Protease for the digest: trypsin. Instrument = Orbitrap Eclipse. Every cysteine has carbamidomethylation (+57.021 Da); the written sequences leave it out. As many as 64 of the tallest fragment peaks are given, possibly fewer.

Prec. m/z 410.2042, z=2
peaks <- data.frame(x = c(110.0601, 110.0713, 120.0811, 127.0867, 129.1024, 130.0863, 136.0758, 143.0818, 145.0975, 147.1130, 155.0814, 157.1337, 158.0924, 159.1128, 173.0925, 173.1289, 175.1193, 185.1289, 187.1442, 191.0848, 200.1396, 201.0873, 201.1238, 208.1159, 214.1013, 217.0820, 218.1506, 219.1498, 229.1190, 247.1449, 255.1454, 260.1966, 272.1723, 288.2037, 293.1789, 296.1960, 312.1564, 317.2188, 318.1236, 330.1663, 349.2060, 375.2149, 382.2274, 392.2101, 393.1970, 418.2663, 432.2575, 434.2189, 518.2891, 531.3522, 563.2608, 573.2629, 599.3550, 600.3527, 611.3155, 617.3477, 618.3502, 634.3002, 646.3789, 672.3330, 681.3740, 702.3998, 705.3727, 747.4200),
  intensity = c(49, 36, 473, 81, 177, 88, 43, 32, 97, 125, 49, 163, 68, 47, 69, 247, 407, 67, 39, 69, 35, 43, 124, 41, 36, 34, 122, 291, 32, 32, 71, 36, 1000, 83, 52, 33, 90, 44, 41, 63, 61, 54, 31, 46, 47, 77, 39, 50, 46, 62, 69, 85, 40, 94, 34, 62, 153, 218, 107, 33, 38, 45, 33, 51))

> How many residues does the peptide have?
Peptide length = 7 residues.

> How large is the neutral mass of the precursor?
818.394 Da; that is (m/z − 1.00728) times 2.

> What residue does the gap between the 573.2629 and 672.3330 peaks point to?
The match is valine (V): gap 99.0701, residue mass 99.0684.

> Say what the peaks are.
272.1723,y2
120.0811,immonium F
175.1193,y1
219.1498,a2
573.2629,y5
255.1454,y2-NH3
158.0924,y1-NH3
672.3330,y6
247.1449,b2

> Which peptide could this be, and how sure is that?
* FVDADPR	0.95
Probable co-eluting peptide: ATDLTVAK [z=2] - y1 147.1130, b2 173.0925, y2 218.1506, y3 317.2188, y4 418.2663, y5 531.3522, y6 646.3789